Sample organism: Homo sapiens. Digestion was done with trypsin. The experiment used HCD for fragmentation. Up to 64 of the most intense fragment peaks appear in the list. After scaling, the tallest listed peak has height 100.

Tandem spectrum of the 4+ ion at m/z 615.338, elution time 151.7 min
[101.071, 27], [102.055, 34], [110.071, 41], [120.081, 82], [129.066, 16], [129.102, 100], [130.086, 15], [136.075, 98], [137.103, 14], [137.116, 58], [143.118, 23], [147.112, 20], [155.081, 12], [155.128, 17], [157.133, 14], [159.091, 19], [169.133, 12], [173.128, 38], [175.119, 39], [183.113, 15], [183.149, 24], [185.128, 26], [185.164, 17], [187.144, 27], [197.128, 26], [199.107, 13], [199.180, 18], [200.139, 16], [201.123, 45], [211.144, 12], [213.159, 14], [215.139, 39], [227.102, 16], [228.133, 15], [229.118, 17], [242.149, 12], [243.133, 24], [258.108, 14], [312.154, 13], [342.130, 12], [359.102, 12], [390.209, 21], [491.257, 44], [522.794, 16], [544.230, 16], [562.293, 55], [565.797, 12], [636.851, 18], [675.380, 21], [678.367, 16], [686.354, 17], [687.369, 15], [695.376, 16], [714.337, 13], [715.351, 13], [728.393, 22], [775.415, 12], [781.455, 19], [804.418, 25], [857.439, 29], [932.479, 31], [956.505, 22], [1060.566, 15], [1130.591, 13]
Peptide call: KTQEQLEVLESLKQELATSQR (very high, 99%)
Chemical formula: C104H180N30O38
Calculated monoisotopic mass: 2457.3075 Da
Protein match: Huntingtin-interacting protein 1 (HIP1, O00291)
Position in protein: 527-547
Taxon: Homo sapiens
Observed mass: 2457.323 Da
Order not shown by the fragments: K1-L6, E10-L12, S19-Q20
Explained peaks: [(562.293, "y5"), (491.257, "y4"), (175.119, "y1"), (102.055, "imm(E)"), (932.479, "y8"), (857.439, "b7"), (101.071, "imm(Q)"), (804.418, "y7"), (728.393, "b6"), (956.505, "b8"), (675.380, "y6"), (390.209, "y3"), (695.376, "y12^2"), (1060.566, "y9")]